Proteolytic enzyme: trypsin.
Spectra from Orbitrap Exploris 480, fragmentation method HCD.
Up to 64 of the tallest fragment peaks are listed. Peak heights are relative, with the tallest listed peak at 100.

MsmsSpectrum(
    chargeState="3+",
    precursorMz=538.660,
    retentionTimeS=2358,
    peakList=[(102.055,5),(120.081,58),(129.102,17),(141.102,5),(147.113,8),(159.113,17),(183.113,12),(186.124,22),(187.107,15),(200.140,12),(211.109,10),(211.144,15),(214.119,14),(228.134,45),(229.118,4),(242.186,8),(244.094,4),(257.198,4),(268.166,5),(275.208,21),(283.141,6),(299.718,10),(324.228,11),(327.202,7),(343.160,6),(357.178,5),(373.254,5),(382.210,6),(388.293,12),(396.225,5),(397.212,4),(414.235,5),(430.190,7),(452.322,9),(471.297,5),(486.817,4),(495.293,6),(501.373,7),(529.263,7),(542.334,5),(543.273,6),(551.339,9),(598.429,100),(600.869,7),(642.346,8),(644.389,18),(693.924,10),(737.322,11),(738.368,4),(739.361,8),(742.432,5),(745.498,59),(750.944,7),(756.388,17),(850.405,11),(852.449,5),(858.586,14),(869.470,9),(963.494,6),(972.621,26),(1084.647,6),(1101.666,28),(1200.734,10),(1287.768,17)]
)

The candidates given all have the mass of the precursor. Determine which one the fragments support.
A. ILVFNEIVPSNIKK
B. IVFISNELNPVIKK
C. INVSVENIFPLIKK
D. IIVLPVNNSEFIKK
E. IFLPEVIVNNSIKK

(C)

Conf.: 99%
Ions assigned: 102.055 E immonium, 120.081 F immonium, 129.102 y1-H2O+, 147.113 y1+, 159.113 VS-CO internal, 186.124 NV-CO internal, 187.107 VS internal, 200.140 a2+, 211.109 b2-NH3+, 211.144 PL internal, 214.119 NV internal, 228.134 b2+, 229.118 VE internal, 242.186 IK internal, 244.094 EN internal, 257.198 y2-H2O+, 275.208 y2+, 299.718 y5++, 324.228 PLI internal, 327.202 b3+, 343.160 VEN internal, 357.178 ENI internal, 373.254 y6++, 388.293 y3+, 396.225 b4-H2O+, 397.212 b4-NH3+, 414.235 b4+, 452.322 PLIK internal, 471.297 IFPL internal, 486.817 y8++, 495.293 b5-H2O+, 501.373 y4+, 542.334 y9-H2O++, 551.339 y9++, 598.429 y5+, 600.869 y10++, 642.346 b6+, 644.389 y11++, 693.924 y12++, 739.361 b7-NH3+, 742.432 y13-NH3++, 745.498 y6+, 750.944 y13++, 756.388 b7+, 852.449 b8-NH3+, 858.586 y7+, 869.470 b8+, 972.621 y8+, 1084.647 y9-NH3+, 1101.666 y9+, 1200.734 y10+, 1287.768 y11+